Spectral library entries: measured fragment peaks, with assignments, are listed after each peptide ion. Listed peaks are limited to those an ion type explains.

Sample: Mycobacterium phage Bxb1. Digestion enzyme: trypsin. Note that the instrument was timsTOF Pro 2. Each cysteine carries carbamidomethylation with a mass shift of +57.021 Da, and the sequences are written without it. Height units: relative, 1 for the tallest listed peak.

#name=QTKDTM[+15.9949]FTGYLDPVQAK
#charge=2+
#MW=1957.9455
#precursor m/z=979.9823
mz        height    Annotation
346.203   0.090     y(3)
537.284   0.058     y(10)-H2O^2
542.331   0.639     y(5)
619.826   0.326     y(11)^2
657.354   0.944     y(6)
743.867   0.047     y(13)^2
749.330   0.035     b(13)-NH3^2
770.436   1.000     y(7)
801.367   0.058     y(14)^2
933.500   0.203     y(8)
990.521   0.967     y(9)
1091.569  0.620     y(10)
1238.644  0.288     y(11)
ID confidence: very high, 99%

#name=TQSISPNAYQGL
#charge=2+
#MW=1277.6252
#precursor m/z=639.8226
mz        height    Annotation
230.113   0.119     b(2)
292.126   0.090     int(YQ)
299.131   0.173     b(3)-H2O
299.169   0.203     y(3)-H2O
300.150   0.148     y(3)-NH3
317.141   0.060     b(3)
412.215   0.215     b(4)-H2O
430.230   0.148     b(4)
463.218   0.147     y(4)-NH3
480.243   0.093     y(4)
499.246   0.238     b(5)-H2O
500.239   0.077     b(5)-NH3
517.260   0.339     b(5)
574.259   0.374     int(PNAYQ)
710.338   0.142     b(7)-H2O
728.354   0.344     b(7)
762.376   0.651     y(7)
781.377   0.367     b(8)-H2O
782.367   0.267     b(8)-NH3
799.389   1.000     b(8)
832.385   0.126     y(8)-NH3
849.405   0.426     y(8)
944.445   0.238     b(9)-H2O
962.452   0.326     b(9)
1090.515  0.175     b(10)
1147.535  0.068     b(11)
ID confidence: very high, 99%

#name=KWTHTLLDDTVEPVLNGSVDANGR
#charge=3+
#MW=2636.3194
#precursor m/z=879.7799
mz        height    Annotation
197.127   0.084     int(PV)
228.132   0.042     int(LN)
424.253   0.047     int(PVLN)
440.751   0.057     b(7)^2
498.265   0.152     b(8)^2
501.751   0.094     y(10)^2
532.244   0.081     y(5)
553.284   0.154     b(4)
591.300   0.045     y(12)-NH3^2
599.809   0.724     y(12)^2
600.309   0.731     y(12)^2 iso1
606.304   0.172     b(10)^2
613.303   0.050     y(6)-H2O
614.293   0.052     y(6)-NH3
631.315   0.036     y(6)
646.833   0.094     b(11)-H2O^2
647.332   0.122     b(11)-NH3^2
647.833   0.157     b(11)-NH3^2 iso1
655.838   0.460     b(11)^2
664.336   0.220     y(13)^2
664.833   0.320     y(13)^2 iso1
711.358   0.042     b(12)-H2O^2
713.863   0.047     y(14)^2
718.336   0.127     y(7)
720.361   1.000     b(12)^2
760.382   0.040     b(13)-NH3^2
768.886   0.172     b(13)^2
775.368   0.556     y(8)
809.915   0.034     b(14)-NH3^2
818.420   0.183     b(14)^2
873.771   0.072     precursor-H2O^3
874.099   0.228     precursor-NH3^3
874.961   0.279     b(15)^2
875.459   0.347     b(15)^2 iso1
889.409   0.605     y(9)
931.982   0.216     b(16)^2
995.536   0.046     b(8)
1002.486  0.263     y(10)
1004.014  0.040     b(18)^2
1045.033  0.055     b(19)-NH3^2
1053.545  0.082     b(19)^2
1101.560  0.071     y(11)
1198.607  0.407     y(12)
1327.658  0.055     y(13)
ID confidence: very high, 99%